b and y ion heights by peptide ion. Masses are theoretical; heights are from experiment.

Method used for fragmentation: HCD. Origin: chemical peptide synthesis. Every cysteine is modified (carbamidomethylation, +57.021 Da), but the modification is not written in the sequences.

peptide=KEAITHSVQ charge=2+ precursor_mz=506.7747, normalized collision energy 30
147.076;999[y1]  246.145;230[y2]  258.145;60[b2]  333.177;40[y3]
340.690;140[b6^2]  384.206;380[b7^2]  433.740;200[b8^2]  442.266;70[b4]
470.236;120[y4]  543.314;30[b5]  571.283;200[y5]  680.373;160[b6]
684.367;70[y6]  755.405;370[y7]  767.405;170[b7]  866.473;330[b8]
884.447;290[y8]

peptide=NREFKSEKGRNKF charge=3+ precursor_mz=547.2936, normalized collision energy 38
166.086;190[y1]  271.151;166[b2]  294.181;71[y2]  338.182;48[b5^2]
375.224;309[y6^2]  381.698;333[b6^2]  400.194;523[b3]  408.224;48[y3]
439.746;71[y7^2]  446.220;143[b7^2]  483.262;262[y8^2]  510.267;166[b8^2]
616.828;119[b10^2]  620.844;48[y10^2]  621.347;999[y5]  673.850;190[b11^2]
675.357;761[b5]  685.365;71[y11^2]  737.897;262[b12^2]  749.442;714[y6]
762.389;71[b6]  878.484;285[y7]  891.432;238[b7]  965.516;500[y8]

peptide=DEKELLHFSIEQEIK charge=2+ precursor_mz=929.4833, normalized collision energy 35
147.113;779[y1]  245.077;190[b2]  260.197;769[y2]  373.172;270[b3]
389.239;190[y3]  433.224;60[b7^2]  502.214;929[b4]  506.759;50[b8^2]
517.298;280[y4]  550.275;100[b9^2]  565.796;100[y9^2]  615.298;719[b5]
622.338;40[y10^2]  646.341;420[y5]  671.338;180[b11^2]  678.880;60[y11^2]
728.383;330[b6]  735.367;210[b12^2]  759.425;190[y6]  799.888;210[b13^2]
807.448;230[y13^2]  846.457;699[y7]  865.441;579[b7]  871.970;130[y14^2]
993.525;739[y8]  1012.510;300[b8]  1099.542;130[b9]  1130.584;999[y9]
1212.626;120[b10]  1243.668;380[y10]  1341.668;170[b11]  1356.752;180[y11]

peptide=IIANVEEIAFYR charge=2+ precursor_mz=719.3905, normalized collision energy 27
175.119;60[y1]  227.175;789[b2]  298.213;190[b3]  338.182;110[y2]
412.255;170[b4]  485.251;190[y3]  511.324;150[b5]  513.766;20[y8^2]
556.288;320[y4]  570.788;20[y9^2]  606.306;30[y10^2]  640.366;20[b6]
662.848;30[y11^2]  669.372;220[y5]  769.409;40[b7]  798.414;290[y6]
882.493;10[b8]  927.457;839[y7]  953.530;10[b9]  1026.526;260[y8]
1140.568;340[y9]  1211.605;999[y10]  1324.690;40[y11]

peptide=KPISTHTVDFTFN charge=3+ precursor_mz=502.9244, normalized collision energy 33
133.061;999[y1]  226.155;30[b2]  280.129;120[y2]  332.692;30[b6^2]
339.239;30[b3]  383.216;100[b7^2]  432.751;60[b8^2]  490.264;539[b9^2]
563.798;180[b10^2]  614.322;130[b11^2]  664.378;30[b6]  687.856;10[b12^2]
765.425;20[b7]  864.494;30[b8]  979.521;40[b9]  1126.589;10[b10]
1227.637;10[b11]

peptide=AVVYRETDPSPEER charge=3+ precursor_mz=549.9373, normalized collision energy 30
171.113;190[b2]  175.119;40[y1]  265.632;100[y4^2]  270.181;20[b3]
304.162;100[y2]  357.674;100[y6^2]  433.204;30[y3]  530.257;360[y4]
608.284;30[y10^2]  617.289;70[y5]  689.815;290[y11^2]  714.342;490[y6]
739.350;999[y12^2]  788.884;40[y13^2]  819.436;10[b7]  829.369;20[y7]
930.416;10[y8]  934.463;220[b8]  1118.548;20[b10]

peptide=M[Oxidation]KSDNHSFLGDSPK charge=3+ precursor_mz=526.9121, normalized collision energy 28
147.113;83[y1]  244.166;333[y2]  276.138;166[b2]  331.198;583[y3]
365.153;749[b6^2]  408.669;833[b7^2]  478.197;416[b4]  482.203;250[b8^2]
494.248;333[y9^2]  503.246;583[y5]  538.745;250[b9^2]  551.270;666[y10^2]
592.240;166[b5]  608.783;83[y11^2]  616.330;583[y6]  624.769;416[b11^2]
652.299;999[y12^2]  668.285;333[b12^2]  716.347;166[y13^2]  763.398;666[y7]
850.430;583[y8]

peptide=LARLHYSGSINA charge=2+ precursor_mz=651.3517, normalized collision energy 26
204.098;450[y2]  317.182;60[y3]  341.230;60[b3]  377.722;30[b6^2]
421.238;40[b7^2]  449.748;120[b8^2]  454.314;70[b4]  461.235;30[y5]
493.264;769[b9^2]  548.267;60[y6]  549.806;360[b10^2]  559.291;20[y10^2]
591.373;360[b5]  606.828;999[b11^2]  711.331;100[y7]  754.436;330[b6]
841.468;120[b7]  848.390;40[y8]  898.489;90[b8]  961.474;20[y9]
985.521;280[b9]  1098.605;519[b10]